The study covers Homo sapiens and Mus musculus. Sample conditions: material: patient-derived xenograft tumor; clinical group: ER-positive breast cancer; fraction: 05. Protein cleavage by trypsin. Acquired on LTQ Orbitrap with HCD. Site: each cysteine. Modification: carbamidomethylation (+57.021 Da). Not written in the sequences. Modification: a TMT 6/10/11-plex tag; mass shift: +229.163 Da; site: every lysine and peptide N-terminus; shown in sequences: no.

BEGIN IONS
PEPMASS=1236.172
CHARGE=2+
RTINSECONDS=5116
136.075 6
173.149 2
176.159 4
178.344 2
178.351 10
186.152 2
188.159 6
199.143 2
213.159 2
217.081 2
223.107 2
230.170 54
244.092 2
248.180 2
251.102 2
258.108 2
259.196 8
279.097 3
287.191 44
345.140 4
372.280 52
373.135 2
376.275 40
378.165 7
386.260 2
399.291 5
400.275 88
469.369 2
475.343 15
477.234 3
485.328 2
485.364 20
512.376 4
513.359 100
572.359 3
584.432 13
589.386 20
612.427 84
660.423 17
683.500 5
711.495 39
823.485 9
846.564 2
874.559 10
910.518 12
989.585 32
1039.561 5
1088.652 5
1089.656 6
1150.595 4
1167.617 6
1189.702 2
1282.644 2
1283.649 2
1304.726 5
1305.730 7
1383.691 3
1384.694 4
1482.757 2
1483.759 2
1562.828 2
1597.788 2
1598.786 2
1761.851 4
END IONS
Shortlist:
  GIIVVYDVTDQESYANVK (prob. 99%)
Modifications: only the fixed ones
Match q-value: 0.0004
Observed mass: 2470.329 Da
Peptide ends: one end was not made by the enzyme
Stretches of unproven order: none
Fragment ions: 513.359: b_3, 400.275: b_2, 612.427: b_4, 230.170: cleaved tag, 372.280: a_2, 287.191: b_1, 376.275: y_1, 711.495: b_5, 989.585: b_7, 485.364: a_3, 589.386: y_3, 660.423: y_4, 475.343: y_2, 584.432: a_4, 910.518: y_6, 874.559: b_6, 823.485: y_5, 259.196: a_1, 1305.730: b_10 M+1, 378.165: internal-VYD, 1089.656: b_8 M+1, 1167.617: y_8, 136.075: Y immonium, 683.500: a_5, 1088.652: b_8, 1039.561: y_7, 1304.726: b_10, 345.140: internal-TDQ, 1150.595: y_8-NH3, 1384.694: y_10 M+1, 1383.691: y_10, 279.097: internal-YD, 477.234: internal-VVYD, 572.359: y_3-NH3, 258.108: internal-QE, 846.564: a_6, 244.092: internal-DQ, 1283.649: y_9 M+1, 1598.786: y_12 M+1, 1282.644: y_9, 251.102: internal-SY, 223.107: internal-SY-CO, 213.159: internal-IV, 1483.759: y_11 M+1, 1189.702: b_9, 373.135: internal-DQE, 1482.757: y_11, 217.081: internal-TD, 1597.788: y_12, 199.143: internal-VV